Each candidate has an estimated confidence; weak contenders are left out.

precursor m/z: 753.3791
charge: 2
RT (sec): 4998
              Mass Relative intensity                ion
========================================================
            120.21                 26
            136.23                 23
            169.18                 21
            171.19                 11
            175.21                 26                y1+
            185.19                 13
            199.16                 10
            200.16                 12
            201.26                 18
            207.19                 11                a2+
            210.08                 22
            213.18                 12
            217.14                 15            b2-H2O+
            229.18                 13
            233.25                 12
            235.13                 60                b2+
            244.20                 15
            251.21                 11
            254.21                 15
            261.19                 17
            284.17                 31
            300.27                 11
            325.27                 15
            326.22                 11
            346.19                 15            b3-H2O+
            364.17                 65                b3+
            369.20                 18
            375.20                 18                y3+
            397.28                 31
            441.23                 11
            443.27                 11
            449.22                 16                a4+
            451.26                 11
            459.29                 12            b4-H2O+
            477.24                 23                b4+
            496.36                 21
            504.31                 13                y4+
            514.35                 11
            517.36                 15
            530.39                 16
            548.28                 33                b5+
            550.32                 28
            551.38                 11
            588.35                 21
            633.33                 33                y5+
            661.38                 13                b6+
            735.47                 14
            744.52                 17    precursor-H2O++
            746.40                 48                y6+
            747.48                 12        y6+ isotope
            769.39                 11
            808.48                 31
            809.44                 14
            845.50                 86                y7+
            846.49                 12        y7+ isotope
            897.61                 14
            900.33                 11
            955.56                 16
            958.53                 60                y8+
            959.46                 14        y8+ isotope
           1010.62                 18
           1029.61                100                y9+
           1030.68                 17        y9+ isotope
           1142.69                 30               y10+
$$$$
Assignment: M(ox)SEIAIVLEEAER
Confidence: firm
Modifications: oxidation on M1
Chemical formula: C63H108N16O24S
Precursor error: -0.4 ppm
Share of listed intensity explained: 53%
Bond coverage: 10 of 12
Neutral mass: 1504.744 Da

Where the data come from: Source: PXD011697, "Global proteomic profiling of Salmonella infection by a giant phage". Experimental condition: organism: Salmonella enterica serovar Typhimurium; material: cells; medium: M9CA medium with glucose. Digestion: trypsin. Recorded on Orbitrap Fusion Lumos. Low-resolution MS/MS; allow 0.5 m/z on fragment masses.